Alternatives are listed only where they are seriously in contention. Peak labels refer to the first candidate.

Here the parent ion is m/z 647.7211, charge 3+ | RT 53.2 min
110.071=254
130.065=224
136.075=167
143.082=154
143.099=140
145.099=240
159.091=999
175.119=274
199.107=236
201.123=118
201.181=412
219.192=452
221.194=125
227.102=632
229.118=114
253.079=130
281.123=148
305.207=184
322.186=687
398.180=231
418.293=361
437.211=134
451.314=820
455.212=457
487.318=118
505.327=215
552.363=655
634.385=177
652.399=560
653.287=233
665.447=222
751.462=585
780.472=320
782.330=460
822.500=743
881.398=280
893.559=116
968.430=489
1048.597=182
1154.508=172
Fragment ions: [(418.293, "b1"), (451.314, "y1"), (455.212, "int(PEID)"), (487.318, "b2-H2O"), (505.327, "b2"), (552.363, "y2"), (634.385, "b3-H2O"), (652.399, "b3"), (665.447, "y3"), (751.462, "b4"), (780.472, "y4"), (822.500, "b5"), (893.559, "y5"), (1048.597, "b7")]
Ranked matches:
* [+304.2054]-LSFVAPEIDLTK[+304.2054], probability 99%
Modifications: an iTRAQ 8-plex tag on the N-terminus and an iTRAQ 8-plex tag on K12
Formula: C76[13C]14H149N19[15N]2O25
Backbone bonds with an ion: 10 of 11
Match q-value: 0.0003
From protein: Aldehyde dehydrogenase domain-containing protein (C7M84_002802, A0A423TPT8)
Neutral mass: 1940.141 Da
Order not shown by the fragments: P6-E7

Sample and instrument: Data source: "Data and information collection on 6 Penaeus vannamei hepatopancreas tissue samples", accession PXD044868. The biological source of the sample is Penaeus vannamei. Sample details: material: hepatopancreas; treatment: white spot syndrome virus infection; time: 12 h post infection. The digesting enzyme was trypsin. Spectrometer: Q Exactive HF.